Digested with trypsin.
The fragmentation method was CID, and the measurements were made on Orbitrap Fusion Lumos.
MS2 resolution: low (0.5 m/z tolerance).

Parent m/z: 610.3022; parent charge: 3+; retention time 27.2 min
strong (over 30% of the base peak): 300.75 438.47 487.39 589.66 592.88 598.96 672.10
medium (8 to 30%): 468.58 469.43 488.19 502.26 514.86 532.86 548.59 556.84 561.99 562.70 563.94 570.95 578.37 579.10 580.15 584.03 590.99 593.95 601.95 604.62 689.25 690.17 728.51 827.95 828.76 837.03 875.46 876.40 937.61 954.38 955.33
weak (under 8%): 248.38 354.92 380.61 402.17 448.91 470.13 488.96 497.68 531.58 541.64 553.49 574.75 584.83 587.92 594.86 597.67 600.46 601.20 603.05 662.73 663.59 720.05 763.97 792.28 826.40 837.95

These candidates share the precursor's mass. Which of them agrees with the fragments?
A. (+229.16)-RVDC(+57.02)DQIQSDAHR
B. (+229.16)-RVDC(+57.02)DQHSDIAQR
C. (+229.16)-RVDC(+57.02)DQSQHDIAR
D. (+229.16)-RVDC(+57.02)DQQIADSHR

Chosen: B ((+229.16)-RVDC(+57.02)DQHSDIAQR). Matched b and y fragment ions: 10 for A, 16 for B, 10 for C and 10 for D.

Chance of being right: 0.99
Annotation:
| m/z | ion |
|---|---|
| 300.75 | b(3)^2 |
| 438.47 | b(5)^2 |
| 470.13 | y(4)-17 |
| 487.39 | y(4) |
| 488.19 | y(4) M+1 |
| 502.26 | b(6)^2 |
| 570.95 | b(7)^2 |
| 600.46 | b(3) |
| 604.62 | precursor-18^3 |
| 672.10 | b(9)^2 |
| 689.25 | y(6) |
| 728.51 | b(10)^2 |
| 763.97 | b(11)^2 |
| 826.40 | y(7) |
| 827.95 | b(12)^2 |
| 875.46 | b(5) |
| 954.38 | y(8) |